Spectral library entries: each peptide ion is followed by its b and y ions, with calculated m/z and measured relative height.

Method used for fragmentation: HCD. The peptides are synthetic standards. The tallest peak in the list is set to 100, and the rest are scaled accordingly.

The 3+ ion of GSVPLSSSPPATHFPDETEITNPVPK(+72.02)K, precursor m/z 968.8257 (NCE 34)
444.28   100% = y3
1095.56   26% = y19^2
1539.79   17% = y13
244.13   16% = b3
640.40   13% = y5
1226.11   13% = y22^2
428.25   9% = y7^2
1331.17   8% = y24^2
347.23   8% = y2
1139.07   7% = y20^2
855.49   7% = y7
147.11   6% = y1
904.43   5% = b18^2
341.18   5% = b4
1282.65   4% = y23^2
754.45   4% = y6
1686.86   4% = y14
1823.92   4% = y15

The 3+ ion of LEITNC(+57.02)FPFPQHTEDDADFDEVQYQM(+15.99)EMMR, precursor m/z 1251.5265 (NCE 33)
243.13   100% = b2
175.12   42% = y1
1132.46   26% = y8
1004.40   26% = y7
566.24   16% = y4
437.20   14% = y3
841.34   13% = y6
306.16   13% = y2
713.28   12% = y5
356.22   11% = b3

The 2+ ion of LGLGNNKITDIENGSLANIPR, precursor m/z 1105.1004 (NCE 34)
499.30   100% = y4
1710.90   78% = b17
1298.67   57% = y12
272.17   42% = y2
175.12   20% = y1
455.26   17% = b5
1824.95   15% = b18
341.22   12% = b4
171.11   9% = b2
385.26   8% = y3
649.84   7% = y12^2
1512.80   3% = y14

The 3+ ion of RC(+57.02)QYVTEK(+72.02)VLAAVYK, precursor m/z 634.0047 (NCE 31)
664.40   100% = y6
763.47   77% = y7
147.11   76% = y1
551.32   53% = y5
310.18   53% = y2
480.28   41% = y4
409.24   21% = y3
963.59   20% = y8
1193.68   18% = y10
792.44   10% = y13^2
1092.63   6% = y9
482.30   3% = y8^2
707.33   3% = b5
445.20   3% = b3
546.82   3% = y9^2
1236.60   2% = b9
746.38   2% = b12^2
728.41   1% = y12^2
1137.54   1% = b8